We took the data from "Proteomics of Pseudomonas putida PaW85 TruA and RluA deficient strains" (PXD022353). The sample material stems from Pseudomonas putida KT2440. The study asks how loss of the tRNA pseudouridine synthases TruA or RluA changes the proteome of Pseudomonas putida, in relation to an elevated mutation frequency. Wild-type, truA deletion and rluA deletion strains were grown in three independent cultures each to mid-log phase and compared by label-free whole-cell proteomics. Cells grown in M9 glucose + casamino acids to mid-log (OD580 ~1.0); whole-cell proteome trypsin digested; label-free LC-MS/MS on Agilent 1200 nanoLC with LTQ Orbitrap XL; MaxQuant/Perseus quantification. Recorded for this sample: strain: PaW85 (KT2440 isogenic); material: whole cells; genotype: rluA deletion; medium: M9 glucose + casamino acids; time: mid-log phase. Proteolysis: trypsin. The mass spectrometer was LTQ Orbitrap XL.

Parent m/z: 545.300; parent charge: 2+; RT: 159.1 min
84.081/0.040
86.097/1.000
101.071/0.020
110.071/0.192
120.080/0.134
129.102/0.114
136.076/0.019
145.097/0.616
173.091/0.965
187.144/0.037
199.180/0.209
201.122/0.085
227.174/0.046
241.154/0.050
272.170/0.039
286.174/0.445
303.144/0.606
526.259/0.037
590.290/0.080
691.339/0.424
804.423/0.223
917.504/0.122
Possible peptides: {"TALLTTSVHF": 0.99}
Molecular formula: C50H80N12O15
Calculated mass: 1088.5866 Da
Intensity explained: 92%
Cleavages seen: 5 of 9
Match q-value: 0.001
Protein: Outer membrane ferric siderophore receptor (PP_0861, Q88PI9)
Protein positions: 754-763
Neutral mass: 1088.585 Da
Residues whose order the peaks leave open: T1-A2, T6-V8, H9-F10
Ion assignments: 86.097 -> immonium L/I; 110.071 -> immonium H; 120.080 -> immonium F; 145.097 -> a2; 173.091 -> b2; 199.180 -> int(LL-CO); 227.174 -> int(LL); 286.174 -> b3; 303.144 -> y2; 590.290 -> y5; 691.339 -> y6; 804.423 -> y7; 917.504 -> y8